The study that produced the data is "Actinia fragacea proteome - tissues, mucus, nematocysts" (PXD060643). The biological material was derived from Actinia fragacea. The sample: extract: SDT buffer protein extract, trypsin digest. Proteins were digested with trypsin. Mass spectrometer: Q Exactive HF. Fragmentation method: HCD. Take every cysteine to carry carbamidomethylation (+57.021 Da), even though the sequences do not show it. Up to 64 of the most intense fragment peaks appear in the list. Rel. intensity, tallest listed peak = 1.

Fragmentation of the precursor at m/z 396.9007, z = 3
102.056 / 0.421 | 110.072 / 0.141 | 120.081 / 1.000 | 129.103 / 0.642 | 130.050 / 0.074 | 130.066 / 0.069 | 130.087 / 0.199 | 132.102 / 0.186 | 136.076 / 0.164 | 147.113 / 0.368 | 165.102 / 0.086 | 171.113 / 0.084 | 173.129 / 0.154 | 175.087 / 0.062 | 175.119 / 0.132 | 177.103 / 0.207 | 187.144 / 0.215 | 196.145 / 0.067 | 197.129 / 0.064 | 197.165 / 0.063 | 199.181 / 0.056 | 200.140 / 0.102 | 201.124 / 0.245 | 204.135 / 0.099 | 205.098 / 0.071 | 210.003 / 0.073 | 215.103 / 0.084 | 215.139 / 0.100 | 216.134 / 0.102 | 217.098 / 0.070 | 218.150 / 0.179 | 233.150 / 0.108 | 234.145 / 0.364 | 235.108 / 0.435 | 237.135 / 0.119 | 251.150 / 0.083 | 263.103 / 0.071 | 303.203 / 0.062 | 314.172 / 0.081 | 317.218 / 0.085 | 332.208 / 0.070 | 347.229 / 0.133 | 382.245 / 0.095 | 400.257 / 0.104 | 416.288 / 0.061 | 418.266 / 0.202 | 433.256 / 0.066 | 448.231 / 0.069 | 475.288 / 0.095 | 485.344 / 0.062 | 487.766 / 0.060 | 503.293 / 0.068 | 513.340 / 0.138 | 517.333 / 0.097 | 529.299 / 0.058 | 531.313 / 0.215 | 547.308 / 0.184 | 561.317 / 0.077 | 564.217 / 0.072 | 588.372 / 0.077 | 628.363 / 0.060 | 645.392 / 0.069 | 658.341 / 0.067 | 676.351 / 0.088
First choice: KIASLEEALSK, near certain
Chemical formula: C52H93N13O18
Intensity explained: 38%
Bonds covered: 7 of 10
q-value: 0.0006
Order not fixed by the main ion series: K1-S4
Ion assignments:
- y1, 147.113
- y2, 234.145
- y3, 347.229
- y4, 418.266
- y5, 547.308
- y6, 676.351
- b4, 400.257
- b5, 513.340
- y1-H2O, 129.103
- y1-NH3, 130.087
- y2-H2O, 216.134
- y4-NH3(2+), 201.124
- y5-H2O, 529.299
- y6-H2O, 658.341
- b4-H2O, 382.245
- a5, 485.344
- int(EAL), 314.172
- Imm-E, 102.056